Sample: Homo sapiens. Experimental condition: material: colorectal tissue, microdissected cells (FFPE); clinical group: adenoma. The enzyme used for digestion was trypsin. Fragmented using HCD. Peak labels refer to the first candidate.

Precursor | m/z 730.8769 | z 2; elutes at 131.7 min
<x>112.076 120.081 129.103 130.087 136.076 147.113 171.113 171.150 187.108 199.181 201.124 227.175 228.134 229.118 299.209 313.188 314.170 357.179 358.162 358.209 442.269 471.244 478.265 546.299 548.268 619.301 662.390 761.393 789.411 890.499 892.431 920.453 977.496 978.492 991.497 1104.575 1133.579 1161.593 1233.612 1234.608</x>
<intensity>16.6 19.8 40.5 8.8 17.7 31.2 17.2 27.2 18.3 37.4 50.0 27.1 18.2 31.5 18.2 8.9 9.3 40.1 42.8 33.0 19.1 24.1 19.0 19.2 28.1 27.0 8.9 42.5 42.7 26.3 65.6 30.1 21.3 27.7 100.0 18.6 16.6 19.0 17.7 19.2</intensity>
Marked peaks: 129.103 is y1-H2O, 130.087 is y1-NH3, 147.113 is y1, 201.124 is y2-NH3, 357.179 is b4, 548.268 is y6, 619.301 is y7, 789.411 is y9, 920.453 is y10, 991.497 is y11, 1104.575 is y12, 1161.593 is y13
Candidates, best first:
* ADIGIAMGIAGSDAAK, probability 99%
Modifications: none
Molecular formula: C61H105N17O22S
Calculated monoisotopic mass: 1459.7341 Da
Matched intensity: 39%
Bonds covered: 8 of 15
Protein: Potassium-transporting ATPase alpha chain 2 (ATP12A, P54707)
Protein positions: 743-758
Protein's organism: Homo sapiens
Observed mass: 1459.739 Da
Residues the ladder does not order: A1-I3, G8-I9, G11-A15